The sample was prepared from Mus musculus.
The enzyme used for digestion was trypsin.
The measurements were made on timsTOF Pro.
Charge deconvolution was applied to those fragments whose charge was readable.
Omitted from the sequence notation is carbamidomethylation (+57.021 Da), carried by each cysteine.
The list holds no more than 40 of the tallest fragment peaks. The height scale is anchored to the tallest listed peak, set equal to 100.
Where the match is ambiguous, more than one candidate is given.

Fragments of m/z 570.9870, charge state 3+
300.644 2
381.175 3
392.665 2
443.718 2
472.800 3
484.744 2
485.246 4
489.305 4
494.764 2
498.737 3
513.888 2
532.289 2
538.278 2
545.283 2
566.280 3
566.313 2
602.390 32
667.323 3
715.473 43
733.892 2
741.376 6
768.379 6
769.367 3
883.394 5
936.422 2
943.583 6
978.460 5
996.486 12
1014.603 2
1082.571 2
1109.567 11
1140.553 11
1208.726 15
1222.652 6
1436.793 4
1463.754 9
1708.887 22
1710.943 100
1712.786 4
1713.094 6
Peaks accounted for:
489.305 y3+
602.390 y4+
715.473 y5+
943.583 y7+
1208.726 y10+
300.644 b5++
768.379 b7+
883.394 b8+
996.486 b9+
498.737 b9++
1109.567 b10+
1222.652 b11+
1436.793 b12+
733.892 y12-NH3++
978.460 b9-H2O+
1710.943 precursor+
381.175 internal-PPAD
Proposed peptides:
1. VKDCPPADLIIK[hydroxyisobutyryl]QK: probable, 90%
Mods: hydroxyisobutyrylation on K12
Chemical formula: C76H131N19O23S
Bonds covered: 8 of 13
Protein match: Glutathione S-transferase theta-1 (Gstt1, Q64471)
Order not fixed by the main ion series: V1-C4, P6-A7, Q13-K14